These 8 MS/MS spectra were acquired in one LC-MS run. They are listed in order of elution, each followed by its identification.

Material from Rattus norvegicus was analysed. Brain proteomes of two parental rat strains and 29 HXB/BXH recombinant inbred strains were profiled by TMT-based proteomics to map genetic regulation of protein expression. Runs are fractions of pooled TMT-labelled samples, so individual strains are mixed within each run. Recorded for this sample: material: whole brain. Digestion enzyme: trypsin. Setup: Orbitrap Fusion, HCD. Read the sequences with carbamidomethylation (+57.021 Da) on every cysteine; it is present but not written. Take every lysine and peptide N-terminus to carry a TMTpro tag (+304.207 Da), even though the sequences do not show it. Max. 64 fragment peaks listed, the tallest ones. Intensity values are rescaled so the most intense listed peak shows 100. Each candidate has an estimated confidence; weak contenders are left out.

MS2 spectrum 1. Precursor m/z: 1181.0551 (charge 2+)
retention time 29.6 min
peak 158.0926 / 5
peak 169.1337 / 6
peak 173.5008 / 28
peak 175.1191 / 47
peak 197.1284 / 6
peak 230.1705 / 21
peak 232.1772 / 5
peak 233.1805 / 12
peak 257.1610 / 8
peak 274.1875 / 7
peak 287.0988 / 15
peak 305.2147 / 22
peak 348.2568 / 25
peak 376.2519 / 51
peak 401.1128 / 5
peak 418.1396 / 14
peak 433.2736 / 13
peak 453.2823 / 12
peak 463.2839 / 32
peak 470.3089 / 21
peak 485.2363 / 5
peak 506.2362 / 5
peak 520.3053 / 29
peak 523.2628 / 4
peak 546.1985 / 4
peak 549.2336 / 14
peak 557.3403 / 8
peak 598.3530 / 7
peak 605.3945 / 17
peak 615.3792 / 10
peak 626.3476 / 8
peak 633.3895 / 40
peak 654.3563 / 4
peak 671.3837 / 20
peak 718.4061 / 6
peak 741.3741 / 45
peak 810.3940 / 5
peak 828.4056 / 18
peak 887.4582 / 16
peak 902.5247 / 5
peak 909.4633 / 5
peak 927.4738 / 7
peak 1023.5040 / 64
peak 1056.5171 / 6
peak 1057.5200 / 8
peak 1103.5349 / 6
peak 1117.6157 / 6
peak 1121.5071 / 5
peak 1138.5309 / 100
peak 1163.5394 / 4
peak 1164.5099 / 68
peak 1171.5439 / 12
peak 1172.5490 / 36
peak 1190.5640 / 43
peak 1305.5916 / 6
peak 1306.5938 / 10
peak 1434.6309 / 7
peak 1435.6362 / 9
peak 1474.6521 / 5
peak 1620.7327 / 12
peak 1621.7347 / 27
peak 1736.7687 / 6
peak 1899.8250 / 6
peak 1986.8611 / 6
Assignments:
  175.1191 y1
  274.1875 y2
  470.3089 y4
  557.3403 y5
  671.3837 y6
  887.4582 y8
  1103.5349 y10
  1190.5640 y11
  1305.5916 y12
  1434.6309 y13
  1620.7327 y15
  376.2519 b1
  463.2839 b2
  626.3476 b3
  741.3741 b4
  828.4056 b5
  927.4738 b6
  1056.5171 b7
  1171.5439 b8
  1474.6521 b11
  158.0926 y1-NH3
  257.1610 y2-NH3
  453.2823 y4-NH3
  654.3563 y6-NH3
  810.3940 b5-H2O
  909.4633 b6-H2O
  348.2568 a1
  598.3530 a3
  1172.5490 precursor-NH3^2
  169.1337 int PV-CO
  197.1284 int PV
  305.2147 cleaved tag
  1306.5938 y12 13C
  1435.6362 y13 13C
Putative IDs:
1. ASYDSVEDSSESENSPVVR, probability 0.99
Precursor error: +0.7 ppm
Intensity explained: 49%

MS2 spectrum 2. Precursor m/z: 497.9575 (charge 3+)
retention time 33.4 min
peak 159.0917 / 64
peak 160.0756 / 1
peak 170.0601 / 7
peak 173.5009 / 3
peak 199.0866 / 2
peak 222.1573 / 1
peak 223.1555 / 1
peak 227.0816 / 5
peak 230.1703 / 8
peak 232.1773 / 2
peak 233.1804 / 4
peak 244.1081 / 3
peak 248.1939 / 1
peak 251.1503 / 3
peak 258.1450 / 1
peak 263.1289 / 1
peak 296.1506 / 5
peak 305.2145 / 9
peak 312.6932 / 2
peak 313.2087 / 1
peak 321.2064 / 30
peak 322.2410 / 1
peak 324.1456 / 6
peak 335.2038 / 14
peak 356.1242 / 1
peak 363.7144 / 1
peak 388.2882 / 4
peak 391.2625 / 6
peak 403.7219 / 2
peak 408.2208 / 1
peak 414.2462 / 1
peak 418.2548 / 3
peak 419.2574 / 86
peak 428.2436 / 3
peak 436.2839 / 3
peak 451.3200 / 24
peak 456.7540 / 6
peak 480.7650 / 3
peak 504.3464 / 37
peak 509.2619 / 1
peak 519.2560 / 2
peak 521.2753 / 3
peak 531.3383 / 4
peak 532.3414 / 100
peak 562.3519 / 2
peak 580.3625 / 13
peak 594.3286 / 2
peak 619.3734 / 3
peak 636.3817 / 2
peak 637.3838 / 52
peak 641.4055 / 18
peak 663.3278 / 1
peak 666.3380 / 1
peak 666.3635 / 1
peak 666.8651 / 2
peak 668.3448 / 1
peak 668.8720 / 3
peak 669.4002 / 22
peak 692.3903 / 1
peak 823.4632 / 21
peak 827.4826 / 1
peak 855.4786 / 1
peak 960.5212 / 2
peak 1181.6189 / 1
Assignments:
  451.3200 y1
  580.3625 y2
  637.3838 y3
  823.4632 y4
  960.5212 y5
  480.7650 y5^2
  419.2574 b1
  532.3414 b2
  669.4002 b3
  335.2038 b3^2
  855.4786 b4
  428.2436 b4^2
  456.7540 b5^2
  521.2753 b6^2
  562.3519 y2-H2O
  619.3734 y3-H2O
  403.7219 y4-NH3^2
  391.2625 a1
  504.3464 a2
  641.4055 a3
  827.4826 a4
  223.1555 int LH-CO
  244.1081 int WG
  251.1503 int LH
  296.1506 int HW-CO
  324.1456 int HW
  159.0917 imm(W)
  305.2145 cleaved tag
Putative IDs:
1. NLHWGEK, probability 0.99
Precursor error: +1.1 ppm
Intensity explained: 82%

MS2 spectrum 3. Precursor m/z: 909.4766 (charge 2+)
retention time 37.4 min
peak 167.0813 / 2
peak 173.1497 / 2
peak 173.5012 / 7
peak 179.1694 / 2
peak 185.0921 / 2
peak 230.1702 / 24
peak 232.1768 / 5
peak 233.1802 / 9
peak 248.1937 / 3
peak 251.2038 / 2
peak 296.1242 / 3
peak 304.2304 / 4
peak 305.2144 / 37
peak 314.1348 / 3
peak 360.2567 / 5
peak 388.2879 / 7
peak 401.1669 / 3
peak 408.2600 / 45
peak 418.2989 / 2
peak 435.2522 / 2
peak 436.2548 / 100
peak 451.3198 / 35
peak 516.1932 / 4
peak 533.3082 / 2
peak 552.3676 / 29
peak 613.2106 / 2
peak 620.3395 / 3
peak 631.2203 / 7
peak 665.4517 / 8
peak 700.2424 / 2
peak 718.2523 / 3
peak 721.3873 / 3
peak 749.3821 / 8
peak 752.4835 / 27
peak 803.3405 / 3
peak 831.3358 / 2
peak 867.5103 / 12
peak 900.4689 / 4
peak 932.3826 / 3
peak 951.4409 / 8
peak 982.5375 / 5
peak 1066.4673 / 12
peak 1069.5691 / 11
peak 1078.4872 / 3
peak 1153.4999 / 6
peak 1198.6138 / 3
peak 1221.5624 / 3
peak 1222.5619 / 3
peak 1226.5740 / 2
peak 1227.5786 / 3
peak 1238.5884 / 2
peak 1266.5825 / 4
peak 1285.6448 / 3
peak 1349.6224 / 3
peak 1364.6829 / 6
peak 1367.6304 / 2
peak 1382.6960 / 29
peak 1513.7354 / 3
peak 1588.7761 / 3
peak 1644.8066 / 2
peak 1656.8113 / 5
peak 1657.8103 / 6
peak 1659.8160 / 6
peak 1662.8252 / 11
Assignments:
  451.3198 y1
  552.3676 y2
  665.4517 y3
  752.4835 y4
  867.5103 y5
  982.5375 y6
  1069.5691 y7
  1198.6138 y8
  1285.6448 y9
  1382.6960 y10
  436.2548 b1
  533.3082 b2
  620.3395 b3
  749.3821 b4
  951.4409 b6
  1066.4673 b7
  1153.4999 b8
  1266.5825 b9
  1367.6304 b10
  1364.6829 y10-H2O
  1349.6224 b10-H2O
  408.2600 a1
  721.3873 a4
  1238.5884 a9
  900.4689 precursor-H2O^2
  167.0813 int PS-H2O
  185.0921 int PS
  296.1242 int PSE-H2O
  314.1348 int PSE
  401.1669 int PSES
  516.1932 int PSESD
  631.2203 int PSESDD
  305.2144 cleaved tag
Putative IDs:
1. MPSESDDSLTK, probability 0.99
Precursor error: +0.7 ppm
Intensity explained: 76%

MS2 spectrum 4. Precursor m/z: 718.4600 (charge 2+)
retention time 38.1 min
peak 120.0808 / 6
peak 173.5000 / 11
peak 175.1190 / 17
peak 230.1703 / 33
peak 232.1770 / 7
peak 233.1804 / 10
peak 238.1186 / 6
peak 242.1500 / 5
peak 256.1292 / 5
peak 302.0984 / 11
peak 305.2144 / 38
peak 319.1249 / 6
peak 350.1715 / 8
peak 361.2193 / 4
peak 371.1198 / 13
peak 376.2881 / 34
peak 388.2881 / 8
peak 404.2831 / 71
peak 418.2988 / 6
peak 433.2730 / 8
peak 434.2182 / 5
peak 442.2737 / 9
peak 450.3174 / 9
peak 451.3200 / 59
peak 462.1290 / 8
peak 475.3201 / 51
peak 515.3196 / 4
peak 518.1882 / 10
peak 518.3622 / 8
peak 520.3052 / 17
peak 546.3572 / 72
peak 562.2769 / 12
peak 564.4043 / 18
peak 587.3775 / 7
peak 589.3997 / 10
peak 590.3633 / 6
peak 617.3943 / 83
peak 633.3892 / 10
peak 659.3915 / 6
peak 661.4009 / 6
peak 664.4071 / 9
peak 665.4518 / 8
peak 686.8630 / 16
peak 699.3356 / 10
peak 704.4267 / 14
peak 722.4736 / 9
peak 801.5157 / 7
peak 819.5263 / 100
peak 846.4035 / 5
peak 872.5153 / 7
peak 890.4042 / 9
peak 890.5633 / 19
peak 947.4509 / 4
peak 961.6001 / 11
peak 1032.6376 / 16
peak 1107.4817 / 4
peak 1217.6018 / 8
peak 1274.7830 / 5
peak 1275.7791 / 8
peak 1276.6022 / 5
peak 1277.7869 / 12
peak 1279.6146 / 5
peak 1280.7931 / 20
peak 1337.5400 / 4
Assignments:
  451.3200 y1
  564.4043 y2
  665.4518 y3
  722.4736 y4
  819.5263 y5
  890.5633 y6
  961.6001 y7
  1032.6376 y8
  404.2831 b1
  475.3201 b2
  546.3572 b3
  617.3943 b4
  872.5153 b7
  801.5157 y5-H2O
  376.2881 a1
  518.3622 a3
  589.3997 a4
  238.1186 int PGT-H2O
  256.1292 int PGT
  305.2144 cleaved tag
Putative IDs:
1. VAAAPGTLK, probability 0.99
Precursor error: -0.1 ppm
Intensity explained: 61%

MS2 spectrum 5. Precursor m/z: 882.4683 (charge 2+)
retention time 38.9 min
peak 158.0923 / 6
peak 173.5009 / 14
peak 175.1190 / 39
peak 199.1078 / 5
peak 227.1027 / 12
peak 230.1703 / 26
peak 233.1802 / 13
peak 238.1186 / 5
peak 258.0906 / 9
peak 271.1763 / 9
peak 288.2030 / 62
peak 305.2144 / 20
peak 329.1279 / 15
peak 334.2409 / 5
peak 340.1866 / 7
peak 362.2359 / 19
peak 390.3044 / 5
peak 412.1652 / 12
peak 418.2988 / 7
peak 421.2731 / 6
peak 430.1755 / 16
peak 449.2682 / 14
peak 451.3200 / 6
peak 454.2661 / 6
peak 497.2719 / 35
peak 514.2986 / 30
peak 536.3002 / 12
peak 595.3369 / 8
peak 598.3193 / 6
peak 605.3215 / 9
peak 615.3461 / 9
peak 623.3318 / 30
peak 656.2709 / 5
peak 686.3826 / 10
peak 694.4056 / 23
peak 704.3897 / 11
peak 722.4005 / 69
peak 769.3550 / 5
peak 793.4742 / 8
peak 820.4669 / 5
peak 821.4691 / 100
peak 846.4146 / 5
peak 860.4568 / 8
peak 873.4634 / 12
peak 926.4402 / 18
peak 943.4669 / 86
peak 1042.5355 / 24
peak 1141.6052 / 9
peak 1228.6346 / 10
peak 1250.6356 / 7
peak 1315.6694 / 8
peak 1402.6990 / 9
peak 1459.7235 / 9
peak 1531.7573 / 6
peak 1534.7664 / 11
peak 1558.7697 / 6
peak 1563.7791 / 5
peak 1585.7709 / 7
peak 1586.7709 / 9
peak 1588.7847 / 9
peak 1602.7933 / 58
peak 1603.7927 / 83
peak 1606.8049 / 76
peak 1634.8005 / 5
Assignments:
  175.1190 y1
  288.2030 y2
  514.2986 y4
  615.3461 y5
  686.3826 y6
  846.4146 y7
  943.4669 y8
  1042.5355 y9
  1141.6052 y10
  1228.6346 y11
  1315.6694 y12
  1402.6990 y13
  362.2359 b1
  449.2682 b2
  536.3002 b3
  623.3318 b4
  722.4005 b5
  821.4691 b6
  1250.6356 b10
  158.0923 y1-NH3
  271.1763 y2-NH3
  497.2719 y4-NH3
  598.3193 y5-NH3
  926.4402 y8-NH3
  605.3215 b4-H2O
  704.3897 b5-H2O
  334.2409 a1
  421.2731 a2
  595.3369 a4
  694.4056 a5
  793.4742 a6
  873.4634 precursor-H2O^2
  199.1078 int TP
  227.1027 int PE
  258.0906 int PC
  329.1279 int PCA
  340.1866 int PEL
  430.1755 int PCAT
  656.2709 int PCATPE
  305.2144 cleaved tag
Putative IDs:
1. GSSSVVPCATPELR, probability 0.99
Precursor error: +0.7 ppm
Intensity explained: 67%

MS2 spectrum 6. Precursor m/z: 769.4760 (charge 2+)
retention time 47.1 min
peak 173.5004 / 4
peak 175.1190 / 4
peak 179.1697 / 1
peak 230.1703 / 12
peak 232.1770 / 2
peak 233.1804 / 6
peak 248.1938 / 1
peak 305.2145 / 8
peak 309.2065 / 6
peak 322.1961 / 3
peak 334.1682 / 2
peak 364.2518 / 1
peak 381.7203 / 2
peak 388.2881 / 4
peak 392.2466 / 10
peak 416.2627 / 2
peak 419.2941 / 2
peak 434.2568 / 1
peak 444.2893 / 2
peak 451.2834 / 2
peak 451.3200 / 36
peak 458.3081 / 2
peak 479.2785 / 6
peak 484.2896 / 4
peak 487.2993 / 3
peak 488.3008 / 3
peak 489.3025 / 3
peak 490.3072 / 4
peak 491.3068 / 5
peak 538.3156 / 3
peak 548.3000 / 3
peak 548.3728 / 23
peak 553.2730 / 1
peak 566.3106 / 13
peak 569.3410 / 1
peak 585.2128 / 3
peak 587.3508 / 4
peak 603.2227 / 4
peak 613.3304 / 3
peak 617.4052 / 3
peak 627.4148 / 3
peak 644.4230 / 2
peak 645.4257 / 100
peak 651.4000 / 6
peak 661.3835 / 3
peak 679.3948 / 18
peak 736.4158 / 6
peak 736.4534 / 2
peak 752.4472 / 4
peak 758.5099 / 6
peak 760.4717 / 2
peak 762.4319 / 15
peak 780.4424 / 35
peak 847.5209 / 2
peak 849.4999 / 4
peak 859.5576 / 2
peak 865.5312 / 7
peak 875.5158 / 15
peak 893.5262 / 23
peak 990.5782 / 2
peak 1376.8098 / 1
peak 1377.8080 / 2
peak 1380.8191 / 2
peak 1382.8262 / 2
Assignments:
  451.3200 y1
  548.3728 y2
  645.4257 y3
  758.5099 y4
  859.5576 y5
  392.2466 b1
  479.2785 b2
  566.3106 b3
  679.3948 b4
  780.4424 b5
  893.5262 b6
  990.5782 b7
  627.4148 y3-H2O
  548.3000 b3-H2O
  661.3835 b4-H2O
  762.4319 b5-H2O
  875.5158 b6-H2O
  364.2518 a1
  451.2834 a2
  538.3156 a3
  651.4000 a4
  752.4472 a5
  865.5312 a6
  760.4717 precursor-H2O^2
  305.2145 cleaved tag
Putative IDs:
1. SSSLTLPPK, probability 0.99
Precursor error: +0.1 ppm
Intensity explained: 74%

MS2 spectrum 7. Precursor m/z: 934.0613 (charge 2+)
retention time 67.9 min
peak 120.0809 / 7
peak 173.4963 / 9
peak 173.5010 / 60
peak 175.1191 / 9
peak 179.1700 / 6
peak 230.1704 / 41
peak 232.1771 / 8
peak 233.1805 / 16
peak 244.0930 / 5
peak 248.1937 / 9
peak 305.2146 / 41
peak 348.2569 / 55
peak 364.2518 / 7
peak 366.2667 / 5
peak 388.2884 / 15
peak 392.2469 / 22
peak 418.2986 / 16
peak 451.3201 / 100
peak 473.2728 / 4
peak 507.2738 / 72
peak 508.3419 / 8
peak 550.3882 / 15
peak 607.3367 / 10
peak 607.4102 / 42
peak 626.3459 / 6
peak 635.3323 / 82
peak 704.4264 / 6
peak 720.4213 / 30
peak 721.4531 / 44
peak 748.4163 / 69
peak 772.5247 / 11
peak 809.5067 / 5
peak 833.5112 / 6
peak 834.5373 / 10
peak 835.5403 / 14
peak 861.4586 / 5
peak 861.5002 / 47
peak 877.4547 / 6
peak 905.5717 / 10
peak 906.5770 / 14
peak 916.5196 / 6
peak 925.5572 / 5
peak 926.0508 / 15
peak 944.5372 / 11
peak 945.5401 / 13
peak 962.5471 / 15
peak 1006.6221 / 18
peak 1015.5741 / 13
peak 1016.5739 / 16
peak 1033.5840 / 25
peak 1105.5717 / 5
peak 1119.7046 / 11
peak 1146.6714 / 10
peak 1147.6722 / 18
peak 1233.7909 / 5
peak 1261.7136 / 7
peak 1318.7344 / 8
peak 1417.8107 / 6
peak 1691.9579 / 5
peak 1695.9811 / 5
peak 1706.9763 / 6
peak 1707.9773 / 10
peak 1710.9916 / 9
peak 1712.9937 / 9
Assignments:
  451.3201 y1
  550.3882 y2
  607.4102 y3
  721.4531 y4
  834.5373 y5
  905.5717 y6
  1006.6221 y7
  1119.7046 y8
  392.2469 b1
  507.2738 b2
  635.3323 b3
  748.4163 b4
  861.5002 b5
  962.5471 b6
  1033.5840 b7
  1146.6714 b8
  704.4264 y4-NH3
  944.5372 b6-H2O
  1015.5741 b7-H2O
  364.2518 a1
  607.3367 a3
  720.4213 a4
  833.5112 a5
  244.0930 int DQ
  305.2146 cleaved tag
  945.5401 b6-H2O 13C
  1016.5739 b7-H2O 13C
Putative IDs:
1. SDQIITAINGVK, probability 0.99
Precursor error: +0.5 ppm
Intensity explained: 63%

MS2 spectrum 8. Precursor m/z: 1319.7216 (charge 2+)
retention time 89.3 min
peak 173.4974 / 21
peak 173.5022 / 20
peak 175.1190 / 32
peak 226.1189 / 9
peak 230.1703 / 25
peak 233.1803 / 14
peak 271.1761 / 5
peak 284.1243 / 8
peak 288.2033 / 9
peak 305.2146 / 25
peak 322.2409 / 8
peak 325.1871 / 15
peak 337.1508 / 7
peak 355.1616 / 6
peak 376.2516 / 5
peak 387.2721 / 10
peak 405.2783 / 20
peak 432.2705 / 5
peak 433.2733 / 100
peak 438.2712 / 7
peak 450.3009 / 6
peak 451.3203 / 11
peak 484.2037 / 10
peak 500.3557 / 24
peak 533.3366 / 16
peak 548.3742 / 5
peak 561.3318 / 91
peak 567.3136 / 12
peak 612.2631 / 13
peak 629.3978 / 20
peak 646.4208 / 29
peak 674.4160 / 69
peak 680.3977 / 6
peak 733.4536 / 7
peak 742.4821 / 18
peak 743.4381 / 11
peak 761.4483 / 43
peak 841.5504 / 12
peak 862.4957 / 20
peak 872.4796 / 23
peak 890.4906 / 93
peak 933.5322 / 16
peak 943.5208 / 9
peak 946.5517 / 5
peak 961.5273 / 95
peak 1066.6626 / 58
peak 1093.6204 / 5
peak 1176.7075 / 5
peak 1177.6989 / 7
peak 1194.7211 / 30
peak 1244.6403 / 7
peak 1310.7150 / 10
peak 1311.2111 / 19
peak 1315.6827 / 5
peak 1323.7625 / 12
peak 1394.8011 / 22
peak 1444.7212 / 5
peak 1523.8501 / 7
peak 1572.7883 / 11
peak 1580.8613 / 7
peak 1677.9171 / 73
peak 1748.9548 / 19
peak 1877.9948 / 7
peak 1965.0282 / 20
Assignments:
  175.1190 y1
  288.2033 y2
  387.2721 y3
  500.3557 y4
  629.3978 y5
  742.4821 y6
  841.5504 y7
  1066.6626 y9
  1194.7211 y10
  1323.7625 y11
  1394.8011 y12
  1523.8501 y13
  1580.8613 y14
  1677.9171 y15
  1748.9548 y16
  1877.9948 y17
  1965.0282 y18
  433.2733 b1
  561.3318 b2
  674.4160 b3
  761.4483 b4
  890.4906 b5
  961.5273 b6
  1244.6403 b9
  1315.6827 b10
  1444.7212 b11
  1572.7883 b12
  271.1761 y2-NH3
  1176.7075 y10-H2O
  1177.6989 y10-NH3
  743.4381 b4-H2O
  872.4796 b5-H2O
  943.5208 b6-H2O
  405.2783 a1
  533.3366 a2
  646.4208 a3
  733.4536 a4
  862.4957 a5
  933.5322 a6
  1310.7150 precursor-H2O^2
  1311.2111 precursor-NH3^2
  226.1189 int QP
  284.1243 int PGE
  325.1871 int PQV
  337.1508 int EQP-H2O
  355.1616 int EQP
  438.2712 int PQVL
  484.2037 int PGEAE
  567.3136 int PQVLE
  612.2631 int PGEAEQ
  680.3977 int PQVLEI
  305.2146 cleaved tag
Putative IDs:
1. QQLSEAPGEAEQPQVLEIVLR, probability 0.99
Precursor error: -0.5 ppm
Intensity explained: 90%